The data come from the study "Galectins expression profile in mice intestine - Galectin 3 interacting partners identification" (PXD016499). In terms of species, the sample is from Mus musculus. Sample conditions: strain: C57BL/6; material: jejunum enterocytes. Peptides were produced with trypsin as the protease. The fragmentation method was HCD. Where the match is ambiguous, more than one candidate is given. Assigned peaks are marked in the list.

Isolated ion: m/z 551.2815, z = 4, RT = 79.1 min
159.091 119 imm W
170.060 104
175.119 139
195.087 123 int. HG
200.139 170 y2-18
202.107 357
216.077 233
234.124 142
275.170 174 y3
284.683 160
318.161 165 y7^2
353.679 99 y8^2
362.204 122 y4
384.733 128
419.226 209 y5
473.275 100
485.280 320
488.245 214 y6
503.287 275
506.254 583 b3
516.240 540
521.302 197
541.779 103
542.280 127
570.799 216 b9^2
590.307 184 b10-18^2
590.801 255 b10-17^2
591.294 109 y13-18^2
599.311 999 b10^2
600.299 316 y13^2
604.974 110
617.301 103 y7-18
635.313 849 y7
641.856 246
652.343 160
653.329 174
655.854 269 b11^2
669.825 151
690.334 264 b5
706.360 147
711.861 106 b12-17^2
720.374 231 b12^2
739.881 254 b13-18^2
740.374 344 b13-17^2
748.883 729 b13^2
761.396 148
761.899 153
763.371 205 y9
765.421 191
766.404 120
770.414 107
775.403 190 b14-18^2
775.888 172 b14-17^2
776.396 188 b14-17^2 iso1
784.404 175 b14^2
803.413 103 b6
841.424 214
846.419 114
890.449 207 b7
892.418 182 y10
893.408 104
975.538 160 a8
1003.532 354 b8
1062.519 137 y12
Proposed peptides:
1. WRYPSLSLHGIEGAFS[-18.0106]GSGAK	good, 85%
Modified residues: dehydration on S16
Precursor error: -2.2 ppm
Intensity explained: 65%
Bonds covered: 15 of 20
Protein: Cytosolic non-specific dipeptidase (Cndp2, Q9D1A2)
Protein's organism: Mus musculus